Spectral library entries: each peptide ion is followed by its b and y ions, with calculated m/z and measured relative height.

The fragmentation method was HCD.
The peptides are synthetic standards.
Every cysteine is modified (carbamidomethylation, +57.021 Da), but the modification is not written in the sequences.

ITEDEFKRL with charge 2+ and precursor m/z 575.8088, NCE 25
132.102 4 y(1)
215.139 22 b(2)
288.203 8 y(2)
404.222 5 y(6)^2
416.298 5 y(3)
459.209 4 b(4)
468.743 26 y(7)^2
510.261 18 b(8)^2
519.267 100 y(8)^2
563.366 9 y(4)
588.251 2 b(5)
692.409 10 y(5)
807.436 17 y(6)
863.415 2 b(7)
936.479 41 y(7)
1019.516 3 b(8)
1037.526 18 y(8)

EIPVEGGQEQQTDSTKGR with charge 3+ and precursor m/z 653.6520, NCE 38
175.119 12 y(1)
232.140 44 y(2)
243.134 14 b(2)
274.661 9 y(5)^2
332.175 3 y(6)^2
360.235 21 y(3)
382.698 3 y(7)^2
461.283 23 y(4)
548.315 93 y(5)
575.278 9 y(10)^2
663.342 61 y(6)
667.818 10 y(12)^2
696.329 27 y(13)^2
760.850 42 y(14)^2
764.390 100 y(7)
810.399 17 b(8)
858.911 17 y(16)^2
892.448 70 y(8)
1020.507 40 y(9)
1149.549 31 y(10)
1391.651 18 y(13)
1520.694 8 y(14)

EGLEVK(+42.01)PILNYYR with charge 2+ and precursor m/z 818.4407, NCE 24
175.119 1 y(1)
187.071 2 b(2)
300.155 5 b(3)
338.182 2 y(2)
429.198 10 b(4)
469.758 2 y(7)^2
501.246 3 y(3)
528.266 9 b(5)
554.811 6 y(8)^2
604.345 3 y(9)^2
615.289 7 y(4)
668.867 2 y(10)^2
698.372 17 b(6)
725.409 2 y(11)^2
728.373 6 y(5)
841.457 2 y(6)
908.509 1 b(8)
938.509 100 y(7)
1021.593 1 b(9)
1108.615 35 y(8)
1207.683 15 y(9)
1336.726 4 y(10)

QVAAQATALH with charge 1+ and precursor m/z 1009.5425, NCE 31
156.077 98 y(1)
228.134 22 b(2)
269.161 48 y(2)
299.171 38 b(3)
340.198 51 y(3)
370.208 58 b(4)
441.246 100 y(4)
498.267 26 b(5)
512.283 53 y(5)
569.304 26 b(6)
640.341 24 y(6)
670.352 29 b(7)
711.378 22 y(7)
741.389 43 b(8)
782.416 34 y(8)
854.473 32 b(9)

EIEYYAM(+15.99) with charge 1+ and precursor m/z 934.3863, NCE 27
166.053 63 y(1)
237.090 100 y(2)
243.134 25 b(2)
372.177 96 b(3)
400.154 83 y(3)
535.240 54 b(4)
563.217 42 y(4)
692.260 8 y(5)
698.303 16 b(5)
769.340 10 b(6)

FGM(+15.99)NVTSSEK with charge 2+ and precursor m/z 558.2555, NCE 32
147.113 19 y(1)
205.097 34 b(2)
276.155 9 y(2)
352.133 19 b(3)
363.187 22 y(3)
450.219 38 y(4)
456.211 26 y(8)^2
466.175 8 b(4)
484.721 5 y(9)^2
551.267 100 y(5)
565.244 7 b(5)
650.336 24 y(6)
666.292 1 b(6)
764.378 45 y(7)
911.414 11 y(8)
968.435 29 y(9)

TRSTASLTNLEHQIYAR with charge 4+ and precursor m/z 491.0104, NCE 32
175.119 15 y(1)
246.156 11 y(2)
258.156 3 b(2)
302.656 5 b(6)^2
345.188 5 b(3)
359.198 2 b(7)^2
394.214 36 y(6)^2
409.219 38 y(3)
409.722 8 b(8)^2
415.551 1 y(10)^3
437.893 3 b(12)^3
446.236 30 b(4)
458.735 15 y(7)^2
482.256 8 y(12)^3
515.277 31 y(8)^2
517.273 50 b(5)
518.274 11 b(14)^3
522.303 34 y(4)
572.299 62 y(9)^2
604.305 93 b(6)
622.823 100 y(10)^2
650.362 47 y(5)
679.365 13 y(11)^2
717.389 35 b(7)
720.365 2 b(13)^2
722.881 12 y(12)^2
787.421 45 y(6)
818.437 7 b(8)
916.464 27 y(7)
932.480 3 b(9)
1029.548 8 y(8)
1143.591 3 y(9)

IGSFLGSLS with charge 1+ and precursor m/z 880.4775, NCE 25
258.145 30 b(3)
405.213 70 b(4)
476.271 34 y(5)
518.297 65 b(5)
575.319 20 b(6)
623.340 28 y(6)
662.351 54 b(7)
710.372 27 y(7)
775.435 100 b(8)

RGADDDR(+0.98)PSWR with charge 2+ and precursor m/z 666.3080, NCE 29
175.119 14 y(1)
361.198 1 y(2)
400.194 33 b(4)
515.221 31 b(5)
545.283 16 y(4)
630.248 100 b(6)
702.368 38 y(5)
787.333 6 b(7)
817.395 14 y(6)
932.422 9 y(7)
971.418 1 b(9)
1157.497 3 b(10)
1175.508 1 y(10)

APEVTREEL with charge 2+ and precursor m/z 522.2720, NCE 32
132.102 5 y(1)
169.097 18 b(2)
298.140 13 b(3)
397.208 2 b(4)
456.725 3 b(8)^2
486.753 100 y(8)^2
546.288 5 y(4)
647.336 38 y(5)
746.404 61 y(6)
783.400 1 b(7)
875.447 81 y(7)
912.442 3 b(8)
972.500 12 y(8)

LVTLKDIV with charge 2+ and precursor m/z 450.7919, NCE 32
118.086 39 y(1)
213.160 92 b(2)
231.170 5 y(2)
314.207 16 b(3)
474.292 96 y(4)
587.376 24 y(5)
670.413 70 b(6)
688.424 100 y(6)
783.497 9 b(7)
787.492 16 y(7)